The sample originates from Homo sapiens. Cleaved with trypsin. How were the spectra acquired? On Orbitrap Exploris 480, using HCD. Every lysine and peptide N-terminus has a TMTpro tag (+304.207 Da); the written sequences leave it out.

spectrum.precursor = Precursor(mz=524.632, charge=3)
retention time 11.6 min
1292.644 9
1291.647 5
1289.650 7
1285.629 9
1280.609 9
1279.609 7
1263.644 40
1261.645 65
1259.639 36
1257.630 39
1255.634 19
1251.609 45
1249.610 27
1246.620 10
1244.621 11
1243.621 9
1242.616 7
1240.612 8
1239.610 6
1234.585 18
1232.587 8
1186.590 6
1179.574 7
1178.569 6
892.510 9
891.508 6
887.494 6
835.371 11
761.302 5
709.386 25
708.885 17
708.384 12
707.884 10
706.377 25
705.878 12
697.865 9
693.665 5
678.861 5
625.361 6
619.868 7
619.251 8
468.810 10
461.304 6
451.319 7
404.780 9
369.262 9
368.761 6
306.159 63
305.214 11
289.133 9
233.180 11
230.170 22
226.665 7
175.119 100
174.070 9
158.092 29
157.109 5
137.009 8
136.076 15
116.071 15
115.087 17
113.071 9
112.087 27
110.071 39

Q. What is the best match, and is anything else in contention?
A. KAQNSEMR
Confidence in the match: 0.99

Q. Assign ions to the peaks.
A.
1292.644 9 [?]
1291.647 5 [?]
1289.650 7 [?]
1285.629 9 [?]
1280.609 9 [?]
1279.609 7 [?]
1263.644 40 [?]
1261.645 65 [?]
1259.639 36 [?]
1257.630 39 [?]
1255.634 19 [?]
1251.609 45 [?]
1249.610 27 [?]
1246.620 10 [?]
1244.621 11 [?]
1243.621 9 [?]
1242.616 7 [?]
1240.612 8 [?]
1239.610 6 [?]
1234.585 18 [?]
1232.587 8 [?]
1186.590 6 [?]
1179.574 7 [?]
1178.569 6 [?]
892.510 9 [?]
891.508 6 [?]
887.494 6 [?]
835.371 11 [y7]
761.302 5 [?]
709.386 25 [?]
708.885 17 [?]
708.384 12 [?]
707.884 10 [?]
706.377 25 [?]
705.878 12 [?]
697.865 9 [?]
693.665 5 [?]
678.861 5 [?]
625.361 6 [b6-NH3^2]
619.868 7 [?]
619.251 8 [y5-NH3]
468.810 10 [b3^2]
461.304 6 [?]
451.319 7 [?]
404.780 9 [b2^2]
369.262 9 [b1^2]
368.761 6 [?]
306.159 63 [y2]
305.214 11 [cleaved tag]
289.133 9 [y2-NH3]
233.180 11 [?]
230.170 22 [?]
226.665 7 [?]
175.119 100 [y1]
174.070 9 [?]
158.092 29 [y1-NH3]
157.109 5 [y1-H2O]
137.009 8 [?]
136.076 15 [?]
116.071 15 [?]
115.087 17 [?]
113.071 9 [?]
112.087 27 [Imm-R-NH3]
110.071 39 [?]

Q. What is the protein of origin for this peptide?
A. Kinesin-like protein KIF2C (KIF2C, Q99661), residues 209 to 216.

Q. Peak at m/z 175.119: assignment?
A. m/z 175.119 is assigned as y1, that is, the last residue (R), charge 1+.